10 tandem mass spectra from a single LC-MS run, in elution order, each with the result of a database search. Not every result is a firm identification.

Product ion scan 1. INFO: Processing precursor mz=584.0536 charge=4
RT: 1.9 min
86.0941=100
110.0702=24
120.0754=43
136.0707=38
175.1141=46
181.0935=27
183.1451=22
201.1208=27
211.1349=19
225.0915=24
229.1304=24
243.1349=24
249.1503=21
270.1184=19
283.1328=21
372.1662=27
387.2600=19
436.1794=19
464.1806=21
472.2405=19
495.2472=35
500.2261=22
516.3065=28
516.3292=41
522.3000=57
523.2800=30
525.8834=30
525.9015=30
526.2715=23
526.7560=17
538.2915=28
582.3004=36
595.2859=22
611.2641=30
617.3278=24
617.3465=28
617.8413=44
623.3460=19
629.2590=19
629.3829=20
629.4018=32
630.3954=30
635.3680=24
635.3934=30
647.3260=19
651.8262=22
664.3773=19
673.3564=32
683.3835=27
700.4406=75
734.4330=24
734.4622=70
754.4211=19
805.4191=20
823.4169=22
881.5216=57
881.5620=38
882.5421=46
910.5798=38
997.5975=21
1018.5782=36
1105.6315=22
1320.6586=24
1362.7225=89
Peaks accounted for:
* 86.0941 = Imm-L/I
* 175.1141 = y1+
* 387.2600 = y3+
* 516.3065 = y4+
* 629.4018 = y5+
* 683.3835 = y6-NH3+
* 700.4406 = y6+
* 910.5798 = y8+
* 997.5975 = y9+
Likeliest peptide: ALNGTEPIYFDDSPLALEVIR - strong
Chemical formula: C106H165N25O34 | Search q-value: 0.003 | Taxon: Helicobacter pylori | Measured neutral mass: 2332.185 Da | Stretches of unproven order: A1-D12, P14-L15, V19-I20

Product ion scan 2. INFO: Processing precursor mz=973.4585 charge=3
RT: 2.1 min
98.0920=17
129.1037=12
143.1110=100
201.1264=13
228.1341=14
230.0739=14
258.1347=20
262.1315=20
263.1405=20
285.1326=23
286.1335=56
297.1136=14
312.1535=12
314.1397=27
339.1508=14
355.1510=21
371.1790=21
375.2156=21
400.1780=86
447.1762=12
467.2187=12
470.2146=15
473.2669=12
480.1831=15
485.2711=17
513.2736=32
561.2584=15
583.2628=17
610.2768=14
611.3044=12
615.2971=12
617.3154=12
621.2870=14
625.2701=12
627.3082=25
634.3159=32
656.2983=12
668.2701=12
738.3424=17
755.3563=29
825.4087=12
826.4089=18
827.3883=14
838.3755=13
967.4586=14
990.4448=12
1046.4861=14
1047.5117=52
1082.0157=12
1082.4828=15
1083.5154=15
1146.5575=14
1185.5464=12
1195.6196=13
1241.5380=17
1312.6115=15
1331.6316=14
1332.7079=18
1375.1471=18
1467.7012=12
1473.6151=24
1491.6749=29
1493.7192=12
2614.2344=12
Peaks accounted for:
* 129.1037 = y1-H2O+
* 143.1110 = a1+
* 258.1347 = a2+
* 262.1315 = y2+
* 286.1335 = b2+
* 314.1397 = int NQA
* 375.2156 = y3+
* 400.1780 = b3+
* 485.2711 = a4+
* 513.2736 = b4+
* 610.2768 = b5-NH3+
* 617.3154 = y5-NH3+
* 627.3082 = b5+
* 634.3159 = y5+
* 738.3424 = b6-NH3+
* 755.3563 = b6+
* 826.4089 = b7+
* 967.4586 = precursor-H2O+++
* 1082.4828 = y19++
* 1146.5575 = y20++
Likeliest peptide: [+57.0215]-IDNLNQAVSEAKTC[+57.0215]HFGNLDQMIDK - very weak
Measured neutral mass: 2917.354 Da

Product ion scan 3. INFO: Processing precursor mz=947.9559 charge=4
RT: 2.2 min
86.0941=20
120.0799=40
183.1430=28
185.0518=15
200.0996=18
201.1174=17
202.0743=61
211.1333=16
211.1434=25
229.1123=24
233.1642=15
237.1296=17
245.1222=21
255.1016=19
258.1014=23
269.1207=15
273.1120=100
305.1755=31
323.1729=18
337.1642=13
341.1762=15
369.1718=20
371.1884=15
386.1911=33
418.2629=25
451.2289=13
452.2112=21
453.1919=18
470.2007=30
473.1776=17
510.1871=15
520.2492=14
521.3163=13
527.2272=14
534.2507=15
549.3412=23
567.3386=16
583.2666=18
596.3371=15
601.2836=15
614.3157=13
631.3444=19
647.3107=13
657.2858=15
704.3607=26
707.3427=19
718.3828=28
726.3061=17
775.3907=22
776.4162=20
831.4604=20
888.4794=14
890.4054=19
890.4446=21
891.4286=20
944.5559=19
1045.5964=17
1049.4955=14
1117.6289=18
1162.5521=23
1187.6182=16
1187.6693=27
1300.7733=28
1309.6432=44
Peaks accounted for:
* 86.0941 = Imm-L/I
* 120.0799 = Imm-F
* 200.0996 = b2+
* 201.1174 = y2-NH3+
* 255.1016 = int NSA-H2O
* 258.1014 = int DAA
* 269.1207 = b3-H2O+
* 273.1120 = int NSA
* 305.1755 = y3+
* 369.1718 = b4-NH3+
* 371.1884 = int LDAA
* 386.1911 = b4+
* 418.2629 = y4+
* 470.2007 = b5-NH3+
* 601.2836 = b6-NH3+
* 647.3107 = y6+
* 657.2858 = b7-H2O+
* 704.3607 = y7+
* 775.3907 = y8+
* 890.4054 = y9+
* 1049.4955 = y21-NH3++
* 1162.5521 = y12+
* 1309.6432 = y13+
Likeliest peptide: QASVTMGPSGNGGAAGAFLDAALAQHVFNSAN[+0.9840]AGNDLSAK - weak; alternatively QASVTMGPSGN[+0.9840]GGAAGAFLDAALAQHVFNSANAGNDLSAK - very weak; alternatively QASVTMGPSGNGGAAGAFLDAALAQHVFNSANAGNDLSAK picked at isotope +1 - very weak; alternatively QASVTMGPSGNGGAAGAFLDAALAQHVFN[+0.9840]SANAGNDLSAK - very weak
Taxon: Helicobacter pylori | Measured neutral mass: 3787.794 Da

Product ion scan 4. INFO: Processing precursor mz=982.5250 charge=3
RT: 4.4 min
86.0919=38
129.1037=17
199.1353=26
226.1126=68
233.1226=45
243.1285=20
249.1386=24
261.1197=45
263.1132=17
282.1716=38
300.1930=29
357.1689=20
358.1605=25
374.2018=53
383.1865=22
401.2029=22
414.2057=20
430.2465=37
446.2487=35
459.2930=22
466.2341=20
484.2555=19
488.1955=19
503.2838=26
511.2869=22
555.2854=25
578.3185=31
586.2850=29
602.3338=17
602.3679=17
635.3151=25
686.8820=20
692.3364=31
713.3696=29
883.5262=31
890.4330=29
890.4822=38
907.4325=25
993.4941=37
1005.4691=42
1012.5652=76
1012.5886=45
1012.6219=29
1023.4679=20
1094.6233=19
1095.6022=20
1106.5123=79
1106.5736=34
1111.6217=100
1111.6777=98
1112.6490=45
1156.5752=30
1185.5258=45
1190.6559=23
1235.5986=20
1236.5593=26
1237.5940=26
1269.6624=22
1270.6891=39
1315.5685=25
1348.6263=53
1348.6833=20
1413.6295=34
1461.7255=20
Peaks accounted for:
* 129.1037 = y1-H2O+
* 282.1716 = b3-H2O+
* 300.1930 = b3+
* 374.2018 = int PYL
* 446.2487 = y4+
* 503.2838 = y5+
* 602.3338 = y6+
* 713.3696 = y7-NH3+
* 883.5262 = b8+
* 890.4330 = y8+
* 1005.4691 = y9+
* 1012.5652 = b9+
* 1094.6233 = b10-NH3+
* 1106.5123 = y10+
* 1111.6217 = b10+
* 1190.6559 = b11-H2O+
* 1235.5986 = y11+
* 1348.6263 = y12+
* 1461.7255 = y13+
Likeliest peptide: VVTLIGK[+57.0215]DEVPYLILETDC[+57.0215]QVGDIAK - weak; alternatively VVTLIGKD[+57.0215]EVPYLILETDC[+57.0215]QVGDIAK - very weak
Measured neutral mass: 2944.553 Da

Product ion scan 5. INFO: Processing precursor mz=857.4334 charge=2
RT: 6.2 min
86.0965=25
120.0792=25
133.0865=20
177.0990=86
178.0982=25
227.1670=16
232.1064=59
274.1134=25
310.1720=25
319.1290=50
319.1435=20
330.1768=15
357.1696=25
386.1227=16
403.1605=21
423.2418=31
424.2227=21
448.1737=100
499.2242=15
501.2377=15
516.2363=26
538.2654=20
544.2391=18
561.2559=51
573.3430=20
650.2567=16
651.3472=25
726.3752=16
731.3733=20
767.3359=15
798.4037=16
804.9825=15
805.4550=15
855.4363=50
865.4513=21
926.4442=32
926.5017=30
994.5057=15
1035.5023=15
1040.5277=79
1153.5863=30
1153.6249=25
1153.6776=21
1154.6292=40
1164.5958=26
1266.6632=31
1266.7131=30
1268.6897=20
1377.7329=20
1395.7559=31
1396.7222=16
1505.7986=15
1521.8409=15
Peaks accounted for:
* 86.0965 = Imm-L/I
* 120.0792 = Imm-F
* 177.0990 = a1+
* 319.1435 = b2+
* 423.2418 = y3+
* 448.1737 = b3+
* 538.2654 = y4+
* 544.2391 = b4-NH3+
* 561.2559 = b4+
* 651.3472 = y5+
* 798.4037 = y6+
* 855.4363 = y7+
* 926.5017 = y8+
* 1040.5277 = y9+
* 1153.5863 = y10+
* 1266.6632 = y11+
* 1377.7329 = y12-H2O+
* 1395.7559 = y12+
Likeliest peptide: [+57.0215]-FNELLNAGFIDTFR - moderate
Measured neutral mass: 1712.852 Da

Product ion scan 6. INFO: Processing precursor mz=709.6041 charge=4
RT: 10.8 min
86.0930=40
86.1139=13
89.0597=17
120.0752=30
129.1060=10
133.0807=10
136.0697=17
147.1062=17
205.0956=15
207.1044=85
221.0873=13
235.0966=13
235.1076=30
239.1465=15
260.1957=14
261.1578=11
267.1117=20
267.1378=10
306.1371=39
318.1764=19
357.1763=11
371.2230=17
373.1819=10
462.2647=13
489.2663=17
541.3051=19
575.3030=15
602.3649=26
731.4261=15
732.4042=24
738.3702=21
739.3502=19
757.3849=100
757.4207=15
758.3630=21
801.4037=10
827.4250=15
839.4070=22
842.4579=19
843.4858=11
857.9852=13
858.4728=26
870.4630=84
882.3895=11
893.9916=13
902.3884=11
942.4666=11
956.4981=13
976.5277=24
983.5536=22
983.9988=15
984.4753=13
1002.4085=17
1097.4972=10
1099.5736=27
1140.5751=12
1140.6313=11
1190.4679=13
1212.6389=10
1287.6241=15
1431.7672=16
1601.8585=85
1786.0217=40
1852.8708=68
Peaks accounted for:
* 120.0752 = b2-NH3++
* 239.1465 = b2-NH3+
* 260.1957 = y2+
* 371.2230 = y3-H2O+
* 541.3051 = b5+
* 575.3030 = y5+
* 738.3702 = y6+
* 739.3502 = b7-H2O+
* 757.3849 = b7+
* 870.4630 = b8+
* 882.3895 = y14-H2O++
* 942.4666 = b16++
* 983.5536 = b9+
* 983.9988 = b17-H2O++
* 984.4753 = b17-NH3++
* 1097.4972 = y18++
* 1287.6241 = y10+
* 1852.8708 = y15+
Likeliest peptide: VRLGDTDLIAEVEHD[+57.0215]YTIYGEELK - very weak; alternatively VRLGDTDLIAEVEH[+57.0215]DYTIYGEELK - very weak
Measured neutral mass: 2834.387 Da

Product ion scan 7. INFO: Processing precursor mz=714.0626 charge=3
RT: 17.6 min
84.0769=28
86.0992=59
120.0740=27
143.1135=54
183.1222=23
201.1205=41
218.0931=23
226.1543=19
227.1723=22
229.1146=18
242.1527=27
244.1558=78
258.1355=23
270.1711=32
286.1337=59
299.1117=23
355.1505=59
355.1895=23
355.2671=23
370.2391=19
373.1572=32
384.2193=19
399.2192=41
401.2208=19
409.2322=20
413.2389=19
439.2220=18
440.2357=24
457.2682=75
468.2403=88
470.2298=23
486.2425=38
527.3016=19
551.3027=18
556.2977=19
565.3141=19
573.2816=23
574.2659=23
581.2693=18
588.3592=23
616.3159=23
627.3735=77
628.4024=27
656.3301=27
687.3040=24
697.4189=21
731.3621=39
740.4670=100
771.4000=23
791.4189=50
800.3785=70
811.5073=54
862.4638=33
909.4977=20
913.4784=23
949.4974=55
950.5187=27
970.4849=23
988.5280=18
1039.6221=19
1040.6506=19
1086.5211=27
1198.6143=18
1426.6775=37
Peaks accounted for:
* 84.0769 = Imm-K-NH3
* 86.0992 = Imm-L/I
* 143.1135 = a1+
* 201.1205 = int SI
* 226.1543 = y2-H2O+
* 229.1146 = int LD
* 244.1558 = y2+
* 258.1355 = a2+
* 286.1337 = b2+
* 355.1505 = b3-H2O+
* 373.1572 = b3+
* 399.2192 = int LGLD
* 413.2389 = int LDLA
* 440.2357 = y5-NH3+
* 457.2682 = y5+
* 468.2403 = b4-H2O+
* 486.2425 = b4+
* 573.2816 = b5+
* 627.3735 = y7+
* 656.3301 = b6-H2O+
* 731.3621 = b7+
* 740.4670 = y8+
* 800.3785 = b8-H2O+
* 811.5073 = y9+
* 913.4784 = b9-H2O+
* 970.4849 = b10-H2O+
* 988.5280 = b10+
* 1039.6221 = y11+
* 1198.6143 = b12-H2O+
Likeliest peptide: [+57.0215]-IDSISTGSLGLDLALGIGGVPK - moderate
Measured neutral mass: 2139.166 Da

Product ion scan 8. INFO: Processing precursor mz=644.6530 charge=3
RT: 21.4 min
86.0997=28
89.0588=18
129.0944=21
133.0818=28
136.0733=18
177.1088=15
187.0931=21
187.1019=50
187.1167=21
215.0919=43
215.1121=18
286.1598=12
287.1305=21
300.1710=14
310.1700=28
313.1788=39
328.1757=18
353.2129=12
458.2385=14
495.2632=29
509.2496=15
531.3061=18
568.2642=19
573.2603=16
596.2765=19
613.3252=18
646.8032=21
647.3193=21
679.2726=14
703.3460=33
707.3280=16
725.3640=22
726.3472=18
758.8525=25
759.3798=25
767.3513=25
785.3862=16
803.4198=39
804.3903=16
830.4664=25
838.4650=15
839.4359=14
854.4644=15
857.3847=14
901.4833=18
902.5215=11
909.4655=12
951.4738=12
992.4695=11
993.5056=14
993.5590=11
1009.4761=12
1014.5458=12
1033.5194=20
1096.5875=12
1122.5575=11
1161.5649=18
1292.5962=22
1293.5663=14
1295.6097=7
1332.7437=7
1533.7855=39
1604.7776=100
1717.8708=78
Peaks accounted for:
* 136.0733 = Imm-Y
* 187.1019 = a2+
* 310.1700 = y2+
* 328.1757 = b3+
* 495.2632 = y4+
* 568.2642 = int LMEH[+57.0215]
* 646.8032 = y10++
* 703.3460 = y11++
* 707.3280 = y6-H2O+
* 725.3640 = y6+
* 758.8525 = y12-NH3++
* 767.3513 = y12++
* 1161.5649 = y9+
* 1292.5962 = y10+
* 1533.7855 = y12+
* 1604.7776 = y13+
* 1717.8708 = y14+
Likeliest peptide: DVLAQLMEH[+57.0215]LETGQYK - weak; alternatively DVLAQLME[+57.0215]HLETGQYK - very weak
Measured neutral mass: 1930.937 Da

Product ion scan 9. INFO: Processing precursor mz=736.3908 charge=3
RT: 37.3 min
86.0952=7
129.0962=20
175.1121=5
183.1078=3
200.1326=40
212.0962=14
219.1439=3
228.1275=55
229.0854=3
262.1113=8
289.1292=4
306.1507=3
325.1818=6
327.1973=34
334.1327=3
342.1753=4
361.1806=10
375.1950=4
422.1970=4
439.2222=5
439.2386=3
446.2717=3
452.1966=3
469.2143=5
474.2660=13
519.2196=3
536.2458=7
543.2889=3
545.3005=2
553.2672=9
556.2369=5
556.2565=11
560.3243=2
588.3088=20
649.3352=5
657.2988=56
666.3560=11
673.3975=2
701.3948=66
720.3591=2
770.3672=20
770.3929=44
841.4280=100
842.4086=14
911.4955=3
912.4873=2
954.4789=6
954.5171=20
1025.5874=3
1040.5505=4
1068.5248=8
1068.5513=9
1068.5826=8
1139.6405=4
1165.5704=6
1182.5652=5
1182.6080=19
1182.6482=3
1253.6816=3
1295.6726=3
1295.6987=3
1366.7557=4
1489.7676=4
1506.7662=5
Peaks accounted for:
* 86.0952 = Imm-L/I
* 175.1121 = y1+
* 200.1326 = a2+
* 228.1275 = b2+
* 289.1292 = y2-NH3+
* 306.1507 = y2+
* 325.1818 = int NLP
* 327.1973 = b3+
* 342.1753 = int NLN
* 361.1806 = int VFN
* 375.1950 = int FNL
* 439.2222 = int NLPN
* 446.2717 = a4+
* 452.1966 = y3-NH3+
* 469.2143 = y3+
* 474.2660 = b4+
* 553.2672 = int PNLNN
* 556.2565 = y4+
* 560.3243 = a5+
* 588.3088 = b5+
* 657.2988 = y5+
* 666.3560 = int PNLNNL
* 673.3975 = a6+
* 701.3948 = b6+
* 770.3929 = y6+
* 841.4280 = y7+
* 912.4873 = b8+
* 954.5171 = y8+
* 1025.5874 = b9+
* 1068.5513 = y9+
* 1139.6405 = b10+
* 1165.5704 = y10-NH3+
* 1182.6080 = y10+
* 1253.6816 = b11+
* 1295.6726 = y11+
* 1366.7557 = b12+
* 1489.7676 = y13-NH3+
* 1506.7662 = y13+
Likeliest peptide: [+57.0215]-VAVFNLPNLNNLAITSYMR - moderate
Measured neutral mass: 2206.151 Da

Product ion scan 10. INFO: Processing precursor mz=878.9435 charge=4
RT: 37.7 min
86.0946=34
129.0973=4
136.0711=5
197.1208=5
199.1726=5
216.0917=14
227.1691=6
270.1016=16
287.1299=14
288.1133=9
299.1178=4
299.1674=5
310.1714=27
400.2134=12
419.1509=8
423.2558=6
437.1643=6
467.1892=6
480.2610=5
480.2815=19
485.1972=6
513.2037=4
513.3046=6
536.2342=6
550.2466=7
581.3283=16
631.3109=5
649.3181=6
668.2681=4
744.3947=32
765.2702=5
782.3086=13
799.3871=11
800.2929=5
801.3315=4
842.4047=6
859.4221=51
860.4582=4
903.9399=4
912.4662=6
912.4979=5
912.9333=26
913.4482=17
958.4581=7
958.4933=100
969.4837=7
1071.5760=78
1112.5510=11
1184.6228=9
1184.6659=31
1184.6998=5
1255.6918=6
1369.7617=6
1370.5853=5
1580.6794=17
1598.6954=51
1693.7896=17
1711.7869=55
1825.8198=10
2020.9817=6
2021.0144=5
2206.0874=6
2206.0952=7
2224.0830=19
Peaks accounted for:
* 86.0946 = Imm-L/I
* 631.3109 = b5-H2O+
* 649.3181 = b5+
* 744.3947 = b6-H2O+
* 859.4221 = b7-H2O+
* 1112.5510 = y20-H2O++
* 1370.5853 = b12+
Likeliest peptide: SLFDWLDFASSTIIMPLGGMATFIFM[+15.9949]GWVLK picked at isotope +2 - very weak; alternatively SLFDWLDFASSTIIMPLGGM[+15.9949]ATFIFMGWVLK picked at isotope +2 - very weak; alternatively GYFIDTC[+57.0215]LELMLLYSPLLFLYYPYTIYK - very weak; alternatively SLFDWLDFASSTIIM[+15.9949]PLGGMATFIFMGWVLK picked at isotope +2 - very weak
Measured neutral mass: 3511.745 Da (M+2 peak)

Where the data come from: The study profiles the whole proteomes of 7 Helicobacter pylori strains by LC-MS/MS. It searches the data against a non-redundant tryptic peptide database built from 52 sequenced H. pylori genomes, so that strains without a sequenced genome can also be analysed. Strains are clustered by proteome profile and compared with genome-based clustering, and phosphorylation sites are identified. Experimental condition: organism: Helicobacter pylori. Enzyme used for proteolysis: trypsin.